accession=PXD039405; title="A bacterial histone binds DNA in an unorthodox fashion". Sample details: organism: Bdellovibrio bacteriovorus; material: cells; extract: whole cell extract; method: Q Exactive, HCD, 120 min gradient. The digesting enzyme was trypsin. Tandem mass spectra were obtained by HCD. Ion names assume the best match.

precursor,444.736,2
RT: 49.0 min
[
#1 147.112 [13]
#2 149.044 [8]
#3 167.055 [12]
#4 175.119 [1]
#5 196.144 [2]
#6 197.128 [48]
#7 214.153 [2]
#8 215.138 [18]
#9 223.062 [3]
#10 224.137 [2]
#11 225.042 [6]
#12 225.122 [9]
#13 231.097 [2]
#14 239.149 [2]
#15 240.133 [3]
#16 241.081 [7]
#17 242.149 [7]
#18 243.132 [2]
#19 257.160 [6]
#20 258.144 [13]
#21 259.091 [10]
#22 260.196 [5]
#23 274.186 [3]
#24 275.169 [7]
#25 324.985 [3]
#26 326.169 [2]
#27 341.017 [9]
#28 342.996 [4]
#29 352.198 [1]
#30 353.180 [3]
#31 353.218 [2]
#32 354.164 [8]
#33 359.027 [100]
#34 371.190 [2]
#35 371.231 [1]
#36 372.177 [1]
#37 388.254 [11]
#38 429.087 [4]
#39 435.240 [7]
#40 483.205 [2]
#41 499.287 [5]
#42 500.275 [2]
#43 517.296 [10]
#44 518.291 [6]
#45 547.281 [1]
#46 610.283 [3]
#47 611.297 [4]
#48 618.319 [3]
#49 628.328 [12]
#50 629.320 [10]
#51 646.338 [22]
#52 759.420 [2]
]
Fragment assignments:
m/z 147.112: y1
m/z 215.138: a2
m/z 225.122: b2-H2O
m/z 243.132: b2
m/z 257.160: y2-H2O
m/z 258.144: y2-NH3
m/z 275.169: y2
m/z 353.180: internal ELQ-H2O
m/z 354.164: b3-H2O
m/z 371.190: internal ELQ
m/z 371.231: y3-NH3
m/z 372.177: b3
m/z 388.254: y3
m/z 483.205: b4-H2O
m/z 499.287: y4-H2O
m/z 500.275: y4-NH3
m/z 517.296: y4
m/z 628.328: y5-H2O
m/z 629.320: y5-NH3
m/z 646.338: y5
m/z 759.420: y6
Candidates:
1) EIEELQK, probability 70%
2) ELEELQK, probability 25%
Measured neutral mass: 887.457 Da